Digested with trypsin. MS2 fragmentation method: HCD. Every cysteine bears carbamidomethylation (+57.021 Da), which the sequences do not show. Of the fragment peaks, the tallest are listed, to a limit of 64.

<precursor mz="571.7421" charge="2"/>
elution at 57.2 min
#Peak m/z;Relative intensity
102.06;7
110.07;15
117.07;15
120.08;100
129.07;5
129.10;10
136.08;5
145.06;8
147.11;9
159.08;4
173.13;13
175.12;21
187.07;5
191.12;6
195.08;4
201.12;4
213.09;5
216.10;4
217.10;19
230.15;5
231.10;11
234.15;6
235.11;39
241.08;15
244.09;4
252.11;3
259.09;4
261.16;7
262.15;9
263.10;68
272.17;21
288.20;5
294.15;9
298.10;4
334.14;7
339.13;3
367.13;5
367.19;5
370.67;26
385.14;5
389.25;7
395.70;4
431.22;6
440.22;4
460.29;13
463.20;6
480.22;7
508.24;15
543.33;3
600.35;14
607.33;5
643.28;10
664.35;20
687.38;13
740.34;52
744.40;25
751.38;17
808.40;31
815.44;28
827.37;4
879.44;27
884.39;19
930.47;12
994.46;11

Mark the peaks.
{"175.12": "y1", "262.15": "y2", "480.22": "y3", "643.28": "y4", "740.34": "y5", "370.67": "y5²⁺", "827.37": "y6", "884.39": "y7", "259.09": "b2", "463.20": "y3-NH3", "241.08": "b2-H2O", "298.10": "b3-H2O", "385.14": "b4-H2O", "102.06": "a1", "231.10": "a2", "136.08": "immonium Y"}

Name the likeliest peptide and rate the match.
EEGSPYW(diox)SR
Confidence: probable, 90%

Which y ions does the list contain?
y1, y2, y3, y4, y5, y6 and y7.

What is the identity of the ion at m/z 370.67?
mz=370.67; ion=y5²⁺; description=the last 5 residues (PYWSR), charge 2+

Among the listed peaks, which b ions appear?
b2.

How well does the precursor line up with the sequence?
Error +1.8 ppm vs. calculated m/z 571.7411.